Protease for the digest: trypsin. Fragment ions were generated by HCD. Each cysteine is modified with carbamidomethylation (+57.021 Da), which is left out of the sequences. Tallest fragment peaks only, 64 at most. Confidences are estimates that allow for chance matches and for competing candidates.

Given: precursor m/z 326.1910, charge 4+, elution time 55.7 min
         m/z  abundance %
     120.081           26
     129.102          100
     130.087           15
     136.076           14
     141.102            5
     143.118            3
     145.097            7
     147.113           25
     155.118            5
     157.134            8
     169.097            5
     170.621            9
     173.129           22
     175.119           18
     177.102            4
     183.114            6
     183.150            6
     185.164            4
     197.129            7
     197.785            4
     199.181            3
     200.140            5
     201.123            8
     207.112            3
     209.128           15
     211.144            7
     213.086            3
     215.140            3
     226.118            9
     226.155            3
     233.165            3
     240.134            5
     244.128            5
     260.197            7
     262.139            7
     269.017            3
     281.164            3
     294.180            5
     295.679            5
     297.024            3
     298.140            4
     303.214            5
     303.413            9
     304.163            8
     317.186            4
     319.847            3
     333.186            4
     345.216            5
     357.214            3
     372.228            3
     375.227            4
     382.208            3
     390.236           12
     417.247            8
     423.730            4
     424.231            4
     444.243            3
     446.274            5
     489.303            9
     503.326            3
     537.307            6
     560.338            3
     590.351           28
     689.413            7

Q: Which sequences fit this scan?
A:
#1 AKPAGSTVTVKDK, probability 0.99

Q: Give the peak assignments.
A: 129.102 y1-18; 130.087 y1-17; 147.113 y1; 183.114 b2-17; 200.140 b2; 226.118 internal-PAG; 244.128 y2-18; 262.139 y2; 295.679 y5(2+); 345.216 y6(2+); 372.228 y3-18; 390.236 y3; 444.243 internal-TVKD; 489.303 y4; 590.351 y5; 689.413 y6

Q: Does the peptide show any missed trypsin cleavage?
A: Count: 1. Location: after K11.

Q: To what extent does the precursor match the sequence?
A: From the calculated m/z, 326.1910, an error of -0.1 ppm follows.

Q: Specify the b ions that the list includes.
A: b2.